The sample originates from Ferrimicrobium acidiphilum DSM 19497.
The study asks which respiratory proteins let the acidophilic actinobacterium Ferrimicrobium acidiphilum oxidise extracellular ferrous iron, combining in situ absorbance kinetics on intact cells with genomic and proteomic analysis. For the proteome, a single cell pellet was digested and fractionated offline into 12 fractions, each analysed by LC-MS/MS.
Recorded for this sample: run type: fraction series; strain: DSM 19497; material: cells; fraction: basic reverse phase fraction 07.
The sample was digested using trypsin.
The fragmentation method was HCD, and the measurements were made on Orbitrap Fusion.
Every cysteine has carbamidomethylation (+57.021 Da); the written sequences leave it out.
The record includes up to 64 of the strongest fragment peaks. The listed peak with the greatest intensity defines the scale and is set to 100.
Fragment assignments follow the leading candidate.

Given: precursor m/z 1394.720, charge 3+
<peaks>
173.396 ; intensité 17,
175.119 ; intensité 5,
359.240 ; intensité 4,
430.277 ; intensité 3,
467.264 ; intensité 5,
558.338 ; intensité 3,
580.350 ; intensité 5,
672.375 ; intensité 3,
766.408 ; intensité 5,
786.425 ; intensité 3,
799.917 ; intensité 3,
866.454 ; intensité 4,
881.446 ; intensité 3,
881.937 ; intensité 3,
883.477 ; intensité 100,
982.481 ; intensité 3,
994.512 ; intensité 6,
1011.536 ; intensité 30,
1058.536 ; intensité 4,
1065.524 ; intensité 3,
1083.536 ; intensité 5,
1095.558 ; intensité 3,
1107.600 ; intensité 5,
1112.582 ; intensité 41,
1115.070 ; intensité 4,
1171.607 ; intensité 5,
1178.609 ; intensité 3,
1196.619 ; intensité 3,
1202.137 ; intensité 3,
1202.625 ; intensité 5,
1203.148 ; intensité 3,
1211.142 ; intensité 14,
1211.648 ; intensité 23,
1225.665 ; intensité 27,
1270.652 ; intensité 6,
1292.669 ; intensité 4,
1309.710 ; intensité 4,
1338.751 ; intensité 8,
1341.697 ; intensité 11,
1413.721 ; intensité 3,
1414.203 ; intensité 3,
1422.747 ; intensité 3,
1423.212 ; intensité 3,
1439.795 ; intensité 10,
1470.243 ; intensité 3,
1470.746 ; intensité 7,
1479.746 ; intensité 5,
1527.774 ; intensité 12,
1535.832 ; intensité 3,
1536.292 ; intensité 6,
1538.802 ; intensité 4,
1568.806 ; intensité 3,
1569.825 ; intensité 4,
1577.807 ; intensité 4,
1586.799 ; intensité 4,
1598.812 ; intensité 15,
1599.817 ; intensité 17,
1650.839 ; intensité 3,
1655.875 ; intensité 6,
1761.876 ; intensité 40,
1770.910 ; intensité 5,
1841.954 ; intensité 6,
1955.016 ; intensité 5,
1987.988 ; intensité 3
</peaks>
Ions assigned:
175.12,y1
359.24,y3
430.28,y4
558.34,y5
786.43,y7
883.48,y8
1011.54,y9
1112.58,y10
1225.67,y11
1338.75,y12
1439.80,y13
1655.88,y15
1770.91,y16
1841.95,y17
1955.02,y18
1211.14,y24^2+
1292.67,y25^2+
672.38,b6
994.51,b9
1107.60,b10
1270.65,b11
1341.70,b12
1527.77,b13
1598.81,b14
799.92,b14^2+
1761.88,b15
881.45,b15^2+
866.45,y8-17
1095.56,y10-17
1202.14,y24-18^2+
1202.63,y24-17^2+
1414.20,b27-17^2+
1470.24,b28-18^2+
1470.75,b28-17^2+
1577.81,b30-17^2+
467.26,internal PGAAGI
1211.65,y24^2+ isotope
1599.82,b14 isotope
Peptide call: FNLTPVAHNLYAWAYPGAAGILADSETLLTQPNNQAAIR (confidence 0.99)
PTMs: none
Matched intensity: 81%
Cleavages seen: 23 of 38
Species: Ferrimicrobium acidiphilum
Observed mass: 4181.138 Da